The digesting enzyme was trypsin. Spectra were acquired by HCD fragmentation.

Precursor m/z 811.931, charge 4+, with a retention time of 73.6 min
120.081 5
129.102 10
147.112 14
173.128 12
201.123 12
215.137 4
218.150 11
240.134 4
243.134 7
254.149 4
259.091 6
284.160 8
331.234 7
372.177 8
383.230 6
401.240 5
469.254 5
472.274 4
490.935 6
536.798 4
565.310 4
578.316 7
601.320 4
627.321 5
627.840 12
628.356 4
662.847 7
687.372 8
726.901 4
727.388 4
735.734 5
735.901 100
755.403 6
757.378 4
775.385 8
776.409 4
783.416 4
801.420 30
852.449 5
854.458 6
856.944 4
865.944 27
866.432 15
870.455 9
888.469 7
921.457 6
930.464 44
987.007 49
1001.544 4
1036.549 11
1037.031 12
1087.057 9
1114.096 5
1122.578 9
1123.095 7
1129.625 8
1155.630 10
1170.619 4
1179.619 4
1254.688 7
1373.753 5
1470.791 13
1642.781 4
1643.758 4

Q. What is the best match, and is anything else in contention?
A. LSTVASTDILATVLEEMPPFPERESSILAK
Confidence in the match: secure

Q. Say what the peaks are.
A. 120.081: immonium F; 129.102: y1-H2O+; 147.112: y1+; 173.128: a2+; 201.123: b2+; 215.137: int LE-CO; 218.150: y2+; 243.134: int LE; 259.091: int EE; 284.160: b3-H2O+; 331.234: y3+; 372.177: int LEE; 383.230: b4-H2O+; 401.240: b4+; 472.274: b5+; 490.935: y13+++; 565.310: y10++; 627.321: int PFPER; 687.372: y12++; 726.901: y13-H2O++; 727.388: y13-NH3++; 735.901: y13++; 757.378: b8-H2O+; 775.385: b8+; 801.420: y14++; 856.944: y15-H2O++; 865.944: y15++; 870.455: b9-H2O+; 888.469: b9+; 921.457: y16-H2O++; 930.464: y16++; 987.007: y17++; 1001.544: b10+; 1036.549: y18++; 1087.057: y19++; 1122.578: y20++; 1129.625: y10+; 1155.630: b12-H2O+; 1170.619: y21-NH3++; 1254.688: b13-H2O+; 1373.753: y12+; 1470.791: y13+

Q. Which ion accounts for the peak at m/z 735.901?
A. mz=735.901; ion=y13++; description=the last 13 residues (PPFPERESSILAK), charge 2+

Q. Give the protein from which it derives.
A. AP-2 complex subunit alpha-2 (AP2A2, O94973, Homo sapiens), residues 585 to 614; it is shared, with other genes numbering 1.

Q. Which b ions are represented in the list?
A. b2, b4, b5, b8, b9 and b10.